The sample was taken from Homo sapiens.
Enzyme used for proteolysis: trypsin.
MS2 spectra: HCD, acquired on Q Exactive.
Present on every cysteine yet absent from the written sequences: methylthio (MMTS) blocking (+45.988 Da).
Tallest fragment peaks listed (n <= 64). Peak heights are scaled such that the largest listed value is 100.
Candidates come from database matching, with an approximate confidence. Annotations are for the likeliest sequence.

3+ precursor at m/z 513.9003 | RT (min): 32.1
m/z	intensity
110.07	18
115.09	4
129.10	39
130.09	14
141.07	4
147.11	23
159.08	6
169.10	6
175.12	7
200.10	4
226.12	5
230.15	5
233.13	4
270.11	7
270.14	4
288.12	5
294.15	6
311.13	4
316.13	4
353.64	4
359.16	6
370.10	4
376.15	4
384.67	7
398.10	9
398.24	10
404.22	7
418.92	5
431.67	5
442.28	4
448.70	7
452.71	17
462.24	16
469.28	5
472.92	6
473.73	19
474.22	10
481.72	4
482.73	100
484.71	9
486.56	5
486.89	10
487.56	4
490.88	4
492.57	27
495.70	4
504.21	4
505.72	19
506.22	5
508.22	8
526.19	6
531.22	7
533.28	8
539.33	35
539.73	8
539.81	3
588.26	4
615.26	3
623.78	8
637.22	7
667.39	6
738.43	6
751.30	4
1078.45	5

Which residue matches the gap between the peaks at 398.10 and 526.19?
gap=128.09; residue=lysine (K); residue mass=128.09

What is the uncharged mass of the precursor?
The neutral mass is 1538.679 Da, from (m/z − 1.00728) × 3.

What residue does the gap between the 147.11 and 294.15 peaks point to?
Observed 147.04, residue mass 147.04, matched to methionine (M) with oxidation.

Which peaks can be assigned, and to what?
y1 at 147.11 | y2 at 294.15 | y4 at 462.24 | y5 at 533.28 | b3 at 398.10 | b4 at 526.19 | b6 at 751.30 | b6^2+ at 376.15 | b8^2+ at 504.21 | b9 at 1078.45 | b9^2+ at 539.73 | b10^2+ at 588.26 | b11^2+ at 623.78 | y1-18 at 129.10 | y1-17 at 130.09 | y2-64 at 230.15 | y4-64 at 398.24 | y5-64 at 469.28 | b7-17^2+ at 431.67 | b8-17^2+ at 495.70 | b9-17^2+ at 531.22 | b11-17^2+ at 615.26 | a3 at 370.10 | precursor-64^3+ at 492.57 | precursor-17^3+ at 508.22 | PAM[+15.9949] internal at 316.13 | imm. H at 110.07

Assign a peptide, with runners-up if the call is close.
[-17.0265]-QCHKPQQQAPAM[+15.9949]K
Est. probability: 0.99
Runners-up: n/a

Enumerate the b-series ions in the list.
b3, b4, b6, b8, b9, b10 and b11.

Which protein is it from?
PHD finger protein 3 (PHF3, Q92576), residues 626 to 638.